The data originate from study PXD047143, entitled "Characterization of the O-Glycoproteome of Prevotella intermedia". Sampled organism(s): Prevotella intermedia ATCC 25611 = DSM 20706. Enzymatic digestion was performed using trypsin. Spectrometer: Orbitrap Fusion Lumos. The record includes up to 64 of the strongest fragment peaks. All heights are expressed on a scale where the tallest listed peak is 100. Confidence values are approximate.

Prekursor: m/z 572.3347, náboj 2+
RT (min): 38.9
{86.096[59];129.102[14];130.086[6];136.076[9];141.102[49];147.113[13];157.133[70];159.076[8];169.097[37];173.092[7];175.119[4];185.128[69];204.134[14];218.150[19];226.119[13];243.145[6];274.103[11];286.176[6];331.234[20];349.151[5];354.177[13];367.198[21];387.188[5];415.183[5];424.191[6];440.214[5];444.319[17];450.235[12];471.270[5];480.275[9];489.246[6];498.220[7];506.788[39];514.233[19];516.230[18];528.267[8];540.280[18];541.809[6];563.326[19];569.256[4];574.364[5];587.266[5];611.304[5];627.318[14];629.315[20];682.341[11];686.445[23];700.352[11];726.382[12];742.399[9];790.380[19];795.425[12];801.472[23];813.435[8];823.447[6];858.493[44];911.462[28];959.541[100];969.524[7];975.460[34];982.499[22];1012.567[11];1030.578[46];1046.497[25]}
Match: IATGDIEIIAK
Estimated confidence: 99%
Other possibilities: none
Modified residues: none; Elemental formula: C51H90N12O17; Theoretical neutral mass: 1142.6547 Da; Precursor mass error: +0.1 ppm; Matched intensity: 59%; Protein: Aspartate--tRNA ligase (aspS, A0A2D3NFK7); Position in protein: 87-97; Precursor neutral mass: 1142.655 Da
Peaks accounted for: y1 at 147.113, y2 at 218.150, y3 at 331.234, y4 at 444.319, y6 at 686.445, y7 at 801.472, y8 at 858.493, y9 at 959.541, y9++ at 480.275, y10 at 1030.578, b2 at 185.128, b3 at 286.176, b7 at 700.352, b8 at 813.435, y1-H2O at 129.102, y1-NH3 at 130.086, y9-H2O++ at 471.270, y10-H2O at 1012.567, y10-H2O++ at 506.788, b5-H2O at 440.214, b7-H2O at 682.341, b8-H2O at 795.425, a2 at 157.133, precursor-H2O++ at 563.326, TG internal at 159.076, AT internal at 173.092, TGD internal at 274.103, TGDI internal at 387.188, GDIE internal at 415.183, imm. L/I at 86.096